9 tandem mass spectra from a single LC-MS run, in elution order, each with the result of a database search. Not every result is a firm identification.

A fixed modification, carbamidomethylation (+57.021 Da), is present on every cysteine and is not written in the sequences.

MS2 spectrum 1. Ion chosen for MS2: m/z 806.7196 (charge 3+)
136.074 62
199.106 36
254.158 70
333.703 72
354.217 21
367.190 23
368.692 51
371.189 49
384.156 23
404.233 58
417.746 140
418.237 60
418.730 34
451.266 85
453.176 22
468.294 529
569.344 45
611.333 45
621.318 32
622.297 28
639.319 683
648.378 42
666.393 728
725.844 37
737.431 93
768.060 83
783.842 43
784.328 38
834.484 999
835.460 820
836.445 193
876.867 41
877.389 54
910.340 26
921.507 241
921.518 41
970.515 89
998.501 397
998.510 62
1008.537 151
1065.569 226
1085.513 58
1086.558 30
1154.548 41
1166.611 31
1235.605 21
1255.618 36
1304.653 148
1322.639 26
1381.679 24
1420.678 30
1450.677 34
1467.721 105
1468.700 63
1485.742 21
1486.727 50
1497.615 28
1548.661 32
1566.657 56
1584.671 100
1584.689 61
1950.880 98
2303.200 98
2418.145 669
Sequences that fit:
* RPSPSNPVYS(ph)STGSSPAPTPPVR (0.65)
* RPSPSNPVYSS(ph)TGSSPAPTPPVR (0.35)
Interpreted peaks (best match):
136.074 62 imm(Y)
199.106 36 int PT
254.158 70 b2
333.703 72 y6++
354.217 21 y3-NH3
367.190 23 ?
368.692 51 b7++
371.189 49 ?
384.156 23 ?
404.233 58 ?
417.746 140 y8++
418.237 60 ?
418.730 34 ?
451.266 85 y4-NH3
453.176 22 ?
468.294 529 y4
569.344 45 y5
611.333 45 ?
621.318 32 b6-H2O
622.297 28 b6-NH3
639.319 683 b6
648.378 42 y6-H2O
666.393 728 y6
725.844 37 ?
737.431 93 y7
768.060 83 ?
783.842 43 b15-H2O++
784.328 38 b15-NH3++
834.484 999 y8
835.460 820 ?
836.445 193 ?
876.867 41 b17++
877.389 54 ?
910.340 26 ?
921.507 241 ?
921.518 41 y9
970.515 89 a9
998.501 397 b9
998.510 62 ?
1008.537 151 y10
1065.569 226 y11
1085.513 58 ?
1086.558 30 ?
1154.548 41 b11-H3PO4
1166.611 31 y12
1235.605 21 ?
1255.618 36 b12-H3PO4
1304.653 148 ?
1322.639 26 ?
1381.679 24 ?
1420.678 30 ?
1450.677 34 ?
1467.721 105 ?
1468.700 63 ?
1485.742 21 y15-H3PO4
1486.727 50 ?
1497.615 28 b14
1548.661 32 ?
1566.657 56 b15-H2O
1584.671 100 b15
1584.689 61 ?
1950.880 98 b19
2303.200 98 ?
2418.145 669 precursor

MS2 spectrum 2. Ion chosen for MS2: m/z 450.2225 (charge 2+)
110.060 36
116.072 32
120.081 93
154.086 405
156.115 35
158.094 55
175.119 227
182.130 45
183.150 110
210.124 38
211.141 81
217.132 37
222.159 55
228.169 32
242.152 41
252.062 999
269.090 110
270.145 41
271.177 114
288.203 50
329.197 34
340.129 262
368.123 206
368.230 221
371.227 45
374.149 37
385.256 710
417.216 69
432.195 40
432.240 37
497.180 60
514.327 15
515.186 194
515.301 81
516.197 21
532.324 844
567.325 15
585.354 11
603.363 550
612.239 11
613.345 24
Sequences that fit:
* T(ph)VSFPLR (0.95)
Elemental formula: C38H63N10O13P
Matched intensity: 53%
Interpreted peaks:
110.060 36 ?
116.072 32 ?
120.081 93 imm(F)
154.086 405 ?
156.115 35 ?
158.094 55 y1-NH3
175.119 227 y1
182.130 45 ?
183.150 110 ?
210.124 38 ?
211.141 81 ?
217.132 37 ?
222.159 55 ?
228.169 32 ?
242.152 41 ?
252.062 999 ?
269.090 110 ?
270.145 41 b3-H3PO4
271.177 114 y2-NH3
288.203 50 y2
329.197 34 ?
340.129 262 a3
368.123 206 b3
368.230 221 y3-NH3
371.227 45 ?
374.149 37 ?
385.256 710 y3
417.216 69 b4-H3PO4
432.195 40 ?
432.240 37 ?
497.180 60 b4-H2O
514.327 15 ?
515.186 194 b4
515.301 81 y4-NH3
516.197 21 ?
532.324 844 y4
567.325 15 ?
585.354 11 ?
603.363 550 ?
612.239 11 b5
613.345 24 ?

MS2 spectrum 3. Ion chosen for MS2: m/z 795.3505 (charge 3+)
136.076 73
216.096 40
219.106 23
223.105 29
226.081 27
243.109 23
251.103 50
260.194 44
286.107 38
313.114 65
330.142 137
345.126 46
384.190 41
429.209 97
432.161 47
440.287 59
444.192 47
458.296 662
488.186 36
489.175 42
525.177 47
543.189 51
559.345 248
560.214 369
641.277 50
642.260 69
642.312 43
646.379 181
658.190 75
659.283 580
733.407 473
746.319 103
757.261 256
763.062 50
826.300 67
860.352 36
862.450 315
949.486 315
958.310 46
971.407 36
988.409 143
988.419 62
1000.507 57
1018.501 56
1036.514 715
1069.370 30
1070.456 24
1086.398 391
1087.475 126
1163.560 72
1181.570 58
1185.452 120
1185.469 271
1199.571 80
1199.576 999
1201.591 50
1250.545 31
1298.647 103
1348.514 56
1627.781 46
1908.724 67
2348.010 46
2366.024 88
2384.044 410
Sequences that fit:
* S(ph)QSM(ox)GAVSNQVYSSESSTPTLK (0.65)
* SQS(ph)M(ox)GAVSNQVYSSESSTPTLK (0.35)
Interpreted peaks (best match):
136.076 73 imm(Y)
216.096 40 int QS
219.106 23 ?
223.105 29 int YS-CO
226.081 27 ?
243.109 23 int NQ
251.103 50 int YS
260.194 44 y2
286.107 38 ?
313.114 65 ?
330.142 137 int SNQ
345.126 46 ?
384.190 41 ?
429.209 97 int VSNQ
432.161 47 ?
440.287 59 y4-H2O
444.192 47 ?
458.296 662 y4
488.186 36 ?
489.175 42 b5-H3PO4
525.177 47 ?
543.189 51 ?
559.345 248 y5
560.214 369 b6-H3PO4
641.277 50 ?
642.260 69 ?
642.312 43 ?
646.379 181 y6
658.190 75 b6
659.283 580 b7-H3PO4
733.407 473 y7
746.319 103 b8-H3PO4
757.261 256 b7
763.062 50 ?
826.300 67 ?
860.352 36 b9-H3PO4
862.450 315 y8
949.486 315 y9
958.310 46 ?
971.407 36 ?
988.409 143 ?
988.419 62 b10-H3PO4
1000.507 57 ?
1018.501 56 y10-H2O
1036.514 715 y10
1069.370 30 b10-NH3
1070.456 24 ?
1086.398 391 b10
1087.475 126 b11-H3PO4
1163.560 72 ?
1181.570 58 y11-H2O
1185.452 120 b11
1185.469 271 ?
1199.571 80 ?
1199.576 999 y11
1201.591 50 ?
1250.545 31 b12-H3PO4
1298.647 103 y12
1348.514 56 b12
1627.781 46 y15
1908.724 67 b18-H2O
2348.010 46 ?
2366.024 88 ?
2384.044 410 precursor

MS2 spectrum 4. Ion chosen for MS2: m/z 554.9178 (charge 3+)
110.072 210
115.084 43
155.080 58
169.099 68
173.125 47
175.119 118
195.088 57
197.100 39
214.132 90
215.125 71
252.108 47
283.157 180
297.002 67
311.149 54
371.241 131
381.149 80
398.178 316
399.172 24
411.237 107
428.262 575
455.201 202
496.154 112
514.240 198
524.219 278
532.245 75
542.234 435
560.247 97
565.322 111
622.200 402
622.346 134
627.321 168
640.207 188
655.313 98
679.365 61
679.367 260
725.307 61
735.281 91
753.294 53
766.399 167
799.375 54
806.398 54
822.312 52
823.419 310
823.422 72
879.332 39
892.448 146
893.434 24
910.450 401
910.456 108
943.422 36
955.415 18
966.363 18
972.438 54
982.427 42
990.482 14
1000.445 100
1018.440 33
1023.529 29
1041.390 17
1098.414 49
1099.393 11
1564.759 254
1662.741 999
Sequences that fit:
* RGS(ph)DGSISGSGGHGPVR (0.99)
Elemental formula: C62H104N25O27P
Matched intensity: 72%
Interpreted peaks:
110.072 210 imm(H)
115.084 43 ?
155.080 58 ?
169.099 68 ?
173.125 47 ?
175.119 118 y1
195.088 57 int GH
197.100 39 b2-NH3
214.132 90 b2
215.125 71 ?
252.108 47 int GGH
283.157 180 ?
297.002 67 ?
311.149 54 ?
371.241 131 y3
381.149 80 ?
398.178 316 b4-H3PO4
399.172 24 ?
411.237 107 y4-NH3
428.262 575 y4
455.201 202 b5-H3PO4
496.154 112 b4
514.240 198 ?
524.219 278 ?
532.245 75 ?
542.234 435 b6-H3PO4
560.247 97 ?
565.322 111 y5
622.200 402 b6-H2O
622.346 134 y6
627.321 168 ?
640.207 188 b6
655.313 98 b7-H3PO4
679.365 61 y7
679.367 260 ?
725.307 61 y15++
735.281 91 b7-H2O
753.294 53 b7
766.399 167 y8
799.375 54 b9-H3PO4
806.398 54 y9-NH3
822.312 52 b8-H2O
823.419 310 y9
823.422 72 ?
879.332 39 b9-H2O
892.448 146 y10-H2O
893.434 24 y10-NH3
910.450 401 y10
910.456 108 ?
943.422 36 b11-H3PO4
955.415 18 ?
966.363 18 b10-H2O
972.438 54 ?
982.427 42 ?
990.482 14 ?
1000.445 100 b12-H3PO4
1018.440 33 ?
1023.529 29 y11
1041.390 17 b11
1098.414 49 b12
1099.393 11 ?
1564.759 254 ?
1662.741 999 precursor

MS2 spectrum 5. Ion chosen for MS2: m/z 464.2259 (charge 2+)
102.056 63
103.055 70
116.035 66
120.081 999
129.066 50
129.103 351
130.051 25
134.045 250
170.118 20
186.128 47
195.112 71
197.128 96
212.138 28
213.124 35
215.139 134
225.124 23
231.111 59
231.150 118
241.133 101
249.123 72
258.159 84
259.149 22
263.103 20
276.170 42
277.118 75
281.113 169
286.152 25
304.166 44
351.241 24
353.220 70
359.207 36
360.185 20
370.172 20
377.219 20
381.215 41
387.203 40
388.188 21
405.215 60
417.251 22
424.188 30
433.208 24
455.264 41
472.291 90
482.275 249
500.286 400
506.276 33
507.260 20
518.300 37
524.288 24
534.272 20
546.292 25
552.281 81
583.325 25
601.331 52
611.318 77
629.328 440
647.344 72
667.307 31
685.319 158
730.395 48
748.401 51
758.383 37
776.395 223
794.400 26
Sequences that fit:
* KNS(ph)FVPR (0.45)
* none of these (0.55)
Interpreted peaks:
102.056 63 ?
103.055 70 ?
116.035 66 ?
120.081 999 imm(F)
129.066 50 ?
129.103 351 ?
130.051 25 ?
134.045 250 ?
170.118 20 ?
186.128 47 ?
195.112 71 ?
197.128 96 ?
212.138 28 ?
213.124 35 ?
215.139 134 ?
225.124 23 ?
231.111 59 ?
231.150 118 ?
241.133 101 ?
249.123 72 ?
258.159 84 ?
259.149 22 ?
263.103 20 ?
276.170 42 ?
277.118 75 ?
281.113 169 ?
286.152 25 ?
304.166 44 ?
351.241 24 ?
353.220 70 ?
359.207 36 ?
360.185 20 ?
370.172 20 ?
377.219 20 ?
381.215 41 ?
387.203 40 ?
388.188 21 ?
405.215 60 ?
417.251 22 ?
424.188 30 ?
433.208 24 ?
455.264 41 ?
472.291 90 ?
482.275 249 ?
500.286 400 ?
506.276 33 ?
507.260 20 ?
518.300 37 y4
524.288 24 ?
534.272 20 ?
546.292 25 ?
552.281 81 ?
583.325 25 ?
601.331 52 ?
611.318 77 ?
629.328 440 ?
647.344 72 ?
667.307 31 y5-H2O
685.319 158 y5
730.395 48 ?
748.401 51 ?
758.383 37 ?
776.395 223 ?
794.400 26 ?

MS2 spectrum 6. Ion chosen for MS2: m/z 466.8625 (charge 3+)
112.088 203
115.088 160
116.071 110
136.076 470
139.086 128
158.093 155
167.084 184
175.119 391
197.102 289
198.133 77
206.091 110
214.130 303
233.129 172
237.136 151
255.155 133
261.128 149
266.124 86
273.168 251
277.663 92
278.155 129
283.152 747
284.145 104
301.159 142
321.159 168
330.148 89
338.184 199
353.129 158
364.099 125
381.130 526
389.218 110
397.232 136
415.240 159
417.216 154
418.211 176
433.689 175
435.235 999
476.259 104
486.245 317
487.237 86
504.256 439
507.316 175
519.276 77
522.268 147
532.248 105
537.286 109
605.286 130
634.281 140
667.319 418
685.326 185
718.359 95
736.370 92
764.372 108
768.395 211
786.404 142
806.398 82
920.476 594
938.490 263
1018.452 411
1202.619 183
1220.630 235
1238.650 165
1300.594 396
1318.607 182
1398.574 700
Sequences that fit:
* GRS(ph)PRYS(ph)PYR (0.98)
Elemental formula: C54H85N19O21P2
Matched intensity: 55%
Interpreted peaks:
112.088 203 imm(R-NH3)
115.088 160 ?
116.071 110 ?
136.076 470 imm(Y)
139.086 128 ?
158.093 155 y1-NH3
167.084 184 ?
175.119 391 y1
197.102 289 b2-NH3
198.133 77 ?
206.091 110 ?
214.130 303 b2
233.129 172 ?
237.136 151 ?
255.155 133 ?
261.128 149 ?
266.124 86 ?
273.168 251 ?
277.663 92 ?
278.155 129 ?
283.152 747 b3-H3PO4
284.145 104 ?
301.159 142 ?
321.159 168 y2-NH3
330.148 89 ?
338.184 199 y2
353.129 158 a3
364.099 125 b3-NH3
381.130 526 b3
389.218 110 ?
397.232 136 ?
415.240 159 ?
417.216 154 ?
418.211 176 y3-NH3
433.689 175 b7-H3PO4++
435.235 999 y3
476.259 104 ?
486.245 317 ?
487.237 86 ?
504.256 439 y4-H3PO4
507.316 175 ?
519.276 77 ?
522.268 147 ?
532.248 105 ?
537.286 109 ?
605.286 130 ?
634.281 140 b5
667.319 418 y5-H3PO4
685.326 185 ?
718.359 95 ?
736.370 92 ?
764.372 108 ?
768.395 211 ?
786.404 142 ?
806.398 82 ?
920.476 594 y7-H3PO4
938.490 263 ?
1018.452 411 y7
1202.619 183 ?
1220.630 235 ?
1238.650 165 ?
1300.594 396 ?
1318.607 182 ?
1398.574 700 precursor

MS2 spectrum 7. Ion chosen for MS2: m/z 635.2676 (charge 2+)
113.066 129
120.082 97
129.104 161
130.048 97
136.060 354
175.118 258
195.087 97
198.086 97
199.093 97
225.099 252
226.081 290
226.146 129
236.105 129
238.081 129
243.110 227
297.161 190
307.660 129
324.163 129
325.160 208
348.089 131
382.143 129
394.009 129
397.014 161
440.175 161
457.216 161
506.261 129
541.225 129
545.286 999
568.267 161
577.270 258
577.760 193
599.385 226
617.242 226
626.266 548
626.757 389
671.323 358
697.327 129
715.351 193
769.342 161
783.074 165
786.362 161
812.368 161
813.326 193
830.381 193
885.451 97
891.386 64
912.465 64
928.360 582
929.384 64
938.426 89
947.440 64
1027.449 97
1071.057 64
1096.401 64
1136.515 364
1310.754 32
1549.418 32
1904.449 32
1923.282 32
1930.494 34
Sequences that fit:
* QNVDTS(ph)PCLR (0.95)
Elemental formula: C47H81N16O21PS
Matched intensity: 43%
Interpreted peaks:
113.066 129 ?
120.082 97 ?
129.104 161 ?
130.048 97 ?
136.060 354 ?
175.118 258 y1
195.087 97 ?
198.086 97 ?
199.093 97 ?
225.099 252 b2-H2O
226.081 290 b2-NH3
226.146 129 ?
236.105 129 ?
238.081 129 ?
243.110 227 b2
297.161 190 ?
307.660 129 y5-H3PO4++
324.163 129 b3-H2O
325.160 208 ?
348.089 131 ?
382.143 129 ?
394.009 129 ?
397.014 161 ?
440.175 161 b4-NH3
457.216 161 ?
506.261 129 ?
541.225 129 b5-NH3
545.286 999 y4
568.267 161 ?
577.270 258 ?
577.760 193 ?
599.385 226 ?
617.242 226 ?
626.266 548 precursor-H2O++
626.757 389 precursor-NH3++
671.323 358 ?
697.327 129 ?
715.351 193 y6-H3PO4
769.342 161 ?
783.074 165 ?
786.362 161 ?
812.368 161 ?
813.326 193 y6
830.381 193 y7-H3PO4
885.451 97 ?
891.386 64 ?
912.465 64 ?
928.360 582 y7
929.384 64 ?
938.426 89 ?
947.440 64 ?
1027.449 97 ?
1071.057 64 ?
1096.401 64 ?
1136.515 364 ?
1310.754 32 ?
1549.418 32 ?
1904.449 32 ?
1923.282 32 ?
1930.494 34 ?

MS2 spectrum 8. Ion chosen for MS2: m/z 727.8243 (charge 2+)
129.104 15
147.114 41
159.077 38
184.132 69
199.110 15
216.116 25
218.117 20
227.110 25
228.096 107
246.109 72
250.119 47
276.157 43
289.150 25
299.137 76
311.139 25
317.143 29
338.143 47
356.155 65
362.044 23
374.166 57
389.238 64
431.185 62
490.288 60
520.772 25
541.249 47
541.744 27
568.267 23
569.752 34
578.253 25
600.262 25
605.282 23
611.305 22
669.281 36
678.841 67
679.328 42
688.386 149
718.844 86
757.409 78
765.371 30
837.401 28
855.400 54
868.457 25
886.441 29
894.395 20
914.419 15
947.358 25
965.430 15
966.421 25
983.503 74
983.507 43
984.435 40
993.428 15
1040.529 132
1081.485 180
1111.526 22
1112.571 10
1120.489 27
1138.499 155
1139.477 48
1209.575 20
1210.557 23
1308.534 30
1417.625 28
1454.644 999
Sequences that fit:
* TGSAGPES(ph)PTTLEK (0.99)
Elemental formula: C57H96N15O27P
Matched intensity: 77%
Interpreted peaks:
129.104 15 y1-H2O
147.114 41 y1
159.077 38 b2
184.132 69 ?
199.110 15 ?
216.116 25 ?
218.117 20 a3
227.110 25 ?
228.096 107 b3-H2O
246.109 72 b3
250.119 47 ?
276.157 43 y2
289.150 25 a4
299.137 76 b4-H2O
311.139 25 ?
317.143 29 b4
338.143 47 ?
356.155 65 b5-H2O
362.044 23 ?
374.166 57 b5
389.238 64 y3
431.185 62 ?
490.288 60 y4
520.772 25 y10-H3PO4++
541.249 47 y9++
541.744 27 ?
568.267 23 ?
569.752 34 y10++
578.253 25 ?
600.262 25 b7
605.282 23 y11++
611.305 22 ?
669.281 36 b8-H3PO4
678.841 67 precursor-H3PO4++
679.328 42 ?
688.386 149 y6
718.844 86 ?
757.409 78 y7-H3PO4
765.371 30 ?
837.401 28 ?
855.400 54 y7
868.457 25 ?
886.441 29 y8-H3PO4
894.395 20 ?
914.419 15 ?
947.358 25 b10-H2O
965.430 15 ?
966.421 25 y8-H2O
983.503 74 y9-H3PO4
983.507 43 ?
984.435 40 y8
993.428 15 ?
1040.529 132 y10-H3PO4
1081.485 180 y9
1111.526 22 ?
1112.571 10 ?
1120.489 27 y10-H2O
1138.499 155 y10
1139.477 48 ?
1209.575 20 ?
1210.557 23 b13-H3PO4
1308.534 30 b13
1417.625 28 ?
1454.644 999 precursor

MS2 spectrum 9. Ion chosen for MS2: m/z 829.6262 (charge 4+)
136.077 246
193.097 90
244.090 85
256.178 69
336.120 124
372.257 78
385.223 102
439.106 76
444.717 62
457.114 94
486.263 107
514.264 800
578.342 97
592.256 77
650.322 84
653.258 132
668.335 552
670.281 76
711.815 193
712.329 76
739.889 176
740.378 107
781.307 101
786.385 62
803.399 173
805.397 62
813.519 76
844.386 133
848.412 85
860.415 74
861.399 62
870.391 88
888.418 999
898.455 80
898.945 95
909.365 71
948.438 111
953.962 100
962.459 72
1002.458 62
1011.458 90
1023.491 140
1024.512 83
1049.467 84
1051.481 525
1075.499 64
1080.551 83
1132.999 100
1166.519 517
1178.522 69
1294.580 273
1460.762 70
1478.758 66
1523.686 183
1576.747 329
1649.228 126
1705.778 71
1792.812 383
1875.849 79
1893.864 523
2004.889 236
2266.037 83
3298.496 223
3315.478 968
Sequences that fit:
* RVEEPGYGYDQQTSEPTSLESGTQHS(ph)PKK (0.95)
Elemental formula: C137H212N39O55P
Matched intensity: 79%
Interpreted peaks:
136.077 246 imm(Y)
193.097 90 ?
244.090 85 ?
256.178 69 b2
336.120 124 int GYD
372.257 78 y3
385.223 102 b3
439.106 76 ?
444.717 62 b8++
457.114 94 ?
486.263 107 ?
514.264 800 b4
578.342 97 y5-H3PO4
592.256 77 ?
650.322 84 b6-H2O
653.258 132 int PGYGYD
668.335 552 b6
670.281 76 ?
711.815 193 b12++
712.329 76 ?
739.889 176 y14-H3PO4++
740.378 107 ?
781.307 101 ?
786.385 62 ?
803.399 173 ?
805.397 62 ?
813.519 76 ?
844.386 133 y15-H2O++
848.412 85 ?
860.415 74 ?
861.399 62 ?
870.391 88 b15++
888.418 999 b8
898.455 80 y17-H3PO4++
898.945 95 ?
909.365 71 ?
948.438 111 ?
953.962 100 ?
962.459 72 y8
1002.458 62 y18-H2O++
1011.458 90 y18++
1023.491 140 a9
1024.512 83 ?
1049.467 84 y9
1051.481 525 b9
1075.499 64 y19++
1080.551 83 y10-H3PO4
1132.999 100 y20++
1166.519 517 b10
1178.522 69 y10
1294.580 273 b11
1460.762 70 ?
1478.758 66 y14-H3PO4
1523.686 183 b13
1576.747 329 y14
1649.228 126 ?
1705.778 71 y15
1792.812 383 y16
1875.849 79 y17-H2O
1893.864 523 y17
2004.889 236 y18-NH3
2266.037 83 ?
3298.496 223 ?
3315.478 968 precursor

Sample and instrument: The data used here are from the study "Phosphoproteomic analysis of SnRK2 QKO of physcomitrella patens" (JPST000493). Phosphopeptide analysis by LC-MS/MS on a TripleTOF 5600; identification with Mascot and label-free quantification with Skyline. Experimental condition: organism: Physcomitrella patens. Proteins were subjected to digestion with trypsin. Acquisition instrument: TripleTOF 5600.